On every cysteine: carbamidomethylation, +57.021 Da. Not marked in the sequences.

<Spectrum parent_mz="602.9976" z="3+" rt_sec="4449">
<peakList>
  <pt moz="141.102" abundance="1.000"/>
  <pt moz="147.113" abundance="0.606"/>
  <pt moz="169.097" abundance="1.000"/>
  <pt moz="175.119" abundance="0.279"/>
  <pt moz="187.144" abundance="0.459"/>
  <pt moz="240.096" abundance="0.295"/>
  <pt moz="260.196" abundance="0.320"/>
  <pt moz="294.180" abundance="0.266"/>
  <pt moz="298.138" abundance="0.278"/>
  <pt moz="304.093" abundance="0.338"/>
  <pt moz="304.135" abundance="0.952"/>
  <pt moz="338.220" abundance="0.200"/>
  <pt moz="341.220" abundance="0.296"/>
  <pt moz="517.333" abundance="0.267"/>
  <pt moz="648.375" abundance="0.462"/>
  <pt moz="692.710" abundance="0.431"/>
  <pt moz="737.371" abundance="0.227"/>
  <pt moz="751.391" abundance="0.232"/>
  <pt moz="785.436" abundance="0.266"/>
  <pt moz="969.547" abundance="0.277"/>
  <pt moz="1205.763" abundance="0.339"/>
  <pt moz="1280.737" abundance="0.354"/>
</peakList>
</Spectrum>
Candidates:
1. PAEQTPLTALHMGSLIK	0.99
Elemental formula: C80H135N21O24S | Intensity explained: 60% | Cleavages seen: 11 of 16 | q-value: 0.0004 | Source protein: Aldehyde dehydrogenase 1A1 (ALDH1A1, P48644) | Protein positions: 194-210
Peaks accounted for: 141.102 a2; 147.113 y1; 169.097 b2; 187.144 y3^2+; 260.196 y2; 298.138 b3; 517.333 y5; 648.375 y6; 737.371 b7; 785.436 y7; 969.547 y9; 1280.737 y12

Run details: Sample species: Bos taurus. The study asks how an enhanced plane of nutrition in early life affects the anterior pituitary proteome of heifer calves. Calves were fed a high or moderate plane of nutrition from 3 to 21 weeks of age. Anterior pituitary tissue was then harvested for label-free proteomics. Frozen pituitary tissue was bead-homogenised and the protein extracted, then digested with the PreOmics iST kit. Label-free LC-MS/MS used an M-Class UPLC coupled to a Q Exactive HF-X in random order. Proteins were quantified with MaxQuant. The sample was digested using trypsin. Fragmentation = HCD.